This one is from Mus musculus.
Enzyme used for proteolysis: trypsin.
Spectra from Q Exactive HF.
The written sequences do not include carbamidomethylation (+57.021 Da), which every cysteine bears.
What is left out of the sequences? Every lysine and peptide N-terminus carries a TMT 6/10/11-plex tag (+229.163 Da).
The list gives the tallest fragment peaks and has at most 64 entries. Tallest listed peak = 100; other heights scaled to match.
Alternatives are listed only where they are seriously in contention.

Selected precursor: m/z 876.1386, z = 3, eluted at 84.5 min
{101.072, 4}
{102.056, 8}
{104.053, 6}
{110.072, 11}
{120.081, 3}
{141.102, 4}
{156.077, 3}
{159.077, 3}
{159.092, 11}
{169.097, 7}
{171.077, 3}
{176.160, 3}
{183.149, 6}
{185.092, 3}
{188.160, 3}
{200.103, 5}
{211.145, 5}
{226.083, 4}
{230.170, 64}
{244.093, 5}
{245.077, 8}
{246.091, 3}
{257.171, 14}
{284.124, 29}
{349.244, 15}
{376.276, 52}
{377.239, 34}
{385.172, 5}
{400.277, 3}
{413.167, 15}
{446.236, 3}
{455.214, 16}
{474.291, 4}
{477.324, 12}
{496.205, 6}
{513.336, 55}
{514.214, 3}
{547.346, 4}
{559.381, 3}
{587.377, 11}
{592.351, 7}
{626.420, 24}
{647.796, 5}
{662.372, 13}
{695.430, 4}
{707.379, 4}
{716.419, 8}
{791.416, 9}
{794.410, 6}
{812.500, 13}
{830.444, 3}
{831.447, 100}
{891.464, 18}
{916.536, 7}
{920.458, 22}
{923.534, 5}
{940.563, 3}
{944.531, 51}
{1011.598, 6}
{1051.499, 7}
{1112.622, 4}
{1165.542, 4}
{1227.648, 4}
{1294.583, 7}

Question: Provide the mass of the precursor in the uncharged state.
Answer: Using (m/z − 1.00728) × 3, the mass is 2625.394 Da.

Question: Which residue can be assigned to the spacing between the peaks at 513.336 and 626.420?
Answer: Gap: 113.084 | Match: leucine or isoleucine (L/I) | Residue mass: 113.084

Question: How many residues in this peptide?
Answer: It contains 19 residues.

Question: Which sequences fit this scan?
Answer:
- FPLEDIPADETSAAQWLHK	99%

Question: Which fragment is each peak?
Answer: 101.072 (immonium Q); 102.056 (immonium E); 110.072 (immonium H); 120.081 (immonium F); 141.102 (internal PA-CO); 159.077 (internal SA); 159.092 (immonium W); 169.097 (internal PA); 183.149 (internal PL-CO); 200.103 (internal AQ); 211.145 (internal PL); 230.170 (tag ion); 245.077 (internal ED); 257.171 (y2^2+); 284.124 (internal PAD); 349.244 (a1); 376.276 (y1); 377.239 (b1); 413.167 (internal PADE); 455.214 (internal PLED); 474.291 (b2); 513.336 (y2); 514.214 (internal PADET); 559.381 (a3); 587.377 (b3); 626.420 (y3); 716.419 (b4); 812.500 (y4); 831.447 (b5); 916.536 (a6); 923.534 (y5-NH3); 940.563 (y5); 944.531 (b6); 1011.598 (y6); 1112.622 (b8); 1227.648 (b9)

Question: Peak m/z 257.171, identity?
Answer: Assignment for m/z 257.171: y2^2+, i.e. the last 2 residues (HK), charge 2+.